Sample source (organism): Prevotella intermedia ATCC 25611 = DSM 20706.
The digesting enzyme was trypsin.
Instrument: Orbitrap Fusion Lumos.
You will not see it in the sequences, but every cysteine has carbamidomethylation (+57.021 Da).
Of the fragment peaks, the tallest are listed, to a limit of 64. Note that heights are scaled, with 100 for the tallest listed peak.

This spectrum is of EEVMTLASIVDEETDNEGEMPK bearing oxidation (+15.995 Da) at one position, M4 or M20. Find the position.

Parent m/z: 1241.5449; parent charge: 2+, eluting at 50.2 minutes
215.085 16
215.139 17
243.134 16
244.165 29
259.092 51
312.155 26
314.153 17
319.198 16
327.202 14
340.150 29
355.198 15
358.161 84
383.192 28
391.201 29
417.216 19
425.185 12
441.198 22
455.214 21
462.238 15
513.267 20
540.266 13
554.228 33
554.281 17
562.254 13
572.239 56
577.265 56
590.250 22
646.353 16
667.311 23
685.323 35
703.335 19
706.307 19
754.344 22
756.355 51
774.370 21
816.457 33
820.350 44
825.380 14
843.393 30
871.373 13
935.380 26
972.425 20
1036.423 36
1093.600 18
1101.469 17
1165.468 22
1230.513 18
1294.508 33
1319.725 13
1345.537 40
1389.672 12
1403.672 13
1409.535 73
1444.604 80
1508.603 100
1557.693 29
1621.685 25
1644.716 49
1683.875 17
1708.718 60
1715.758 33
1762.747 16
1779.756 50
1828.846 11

The modified site is M20, giving EEVMTLASIVDEETDNEGEM[Oxidation]PK. What is seen for y12 at 1409.535, y13 at 1508.603 and y15 at 1708.718 fits M20 and does not fit M4.

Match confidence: confident
Annotated peaks: {"244.165": "y2", "391.201": "y3", "577.265": "y5", "706.307": "y6", "820.350": "y7", "935.380": "y8", "1036.423": "y9", "1165.468": "y10", "1294.508": "y11", "1409.535": "y12", "1508.603": "y13", "1621.685": "y14", "1708.718": "y15", "1779.756": "y16", "259.092": "b2", "358.161": "b3", "590.250": "b5", "703.335": "b6", "774.370": "b7", "327.202": "y3-CH4SO", "513.267": "y5-CH4SO", "871.373": "y8-CH4SO", "972.425": "y9-CH4SO", "1101.469": "y10-CH4SO", "1230.513": "y11-CH4SO", "1345.537": "y12-CH4SO", "1444.604": "y13-CH4SO", "1557.693": "y14-CH4SO", "1715.758": "y16-CH4SO", "1828.846": "y17-CH4SO", "340.150": "b3-H2O", "572.239": "b5-H2O", "685.323": "b6-H2O", "756.355": "b7-H2O", "843.393": "b8-H2O", "1644.716": "b15-H2O", "562.254": "a5", "215.139": "internal-TL", "417.216": "internal-MTLA"}